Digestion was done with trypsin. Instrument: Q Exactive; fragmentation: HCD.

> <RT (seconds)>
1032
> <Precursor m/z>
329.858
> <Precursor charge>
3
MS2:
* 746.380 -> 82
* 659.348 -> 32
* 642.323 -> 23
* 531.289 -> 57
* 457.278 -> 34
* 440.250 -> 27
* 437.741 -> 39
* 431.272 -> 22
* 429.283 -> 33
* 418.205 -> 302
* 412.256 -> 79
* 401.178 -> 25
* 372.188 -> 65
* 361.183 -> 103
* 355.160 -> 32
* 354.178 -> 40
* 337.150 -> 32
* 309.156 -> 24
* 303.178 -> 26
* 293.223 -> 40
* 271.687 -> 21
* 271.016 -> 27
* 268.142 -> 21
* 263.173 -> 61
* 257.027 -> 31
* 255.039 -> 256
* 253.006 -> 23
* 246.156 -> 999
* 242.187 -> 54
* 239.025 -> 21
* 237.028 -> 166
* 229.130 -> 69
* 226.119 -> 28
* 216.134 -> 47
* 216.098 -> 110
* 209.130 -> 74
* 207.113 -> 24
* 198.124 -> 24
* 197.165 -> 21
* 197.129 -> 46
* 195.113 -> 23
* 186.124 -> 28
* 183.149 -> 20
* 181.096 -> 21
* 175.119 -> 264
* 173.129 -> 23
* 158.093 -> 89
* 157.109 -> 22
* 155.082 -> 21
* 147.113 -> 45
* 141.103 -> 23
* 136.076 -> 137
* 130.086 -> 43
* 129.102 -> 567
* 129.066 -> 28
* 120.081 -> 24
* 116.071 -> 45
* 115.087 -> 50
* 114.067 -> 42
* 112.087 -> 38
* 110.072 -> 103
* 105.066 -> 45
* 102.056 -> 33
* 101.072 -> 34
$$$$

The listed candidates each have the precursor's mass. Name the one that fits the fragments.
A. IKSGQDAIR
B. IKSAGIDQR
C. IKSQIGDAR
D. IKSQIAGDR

Candidate C. How many b and y ions does each candidate match? 5 for A, 9 for B, 11 for C and 8 for D.

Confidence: 99%
Fragment matches: 101.072 imm(Q), 112.087 imm(R-NH3), 157.109 y1-H2O+, 158.093 y1-NH3+, 175.119 y1+, 181.096 y3++, 198.124 int(KS-H2O), 216.098 int(SQ), 216.134 int(KS), 229.130 y2-NH3+, 242.187 b2+, 246.156 y2+, 361.183 y3+, 401.178 y4-NH3+, 418.205 y4+, 429.283 a4+, 437.741 y8++, 440.250 b4-NH3+, 457.278 b4+, 531.289 y5+, 642.323 y6-NH3+, 659.348 y6+, 746.380 y7+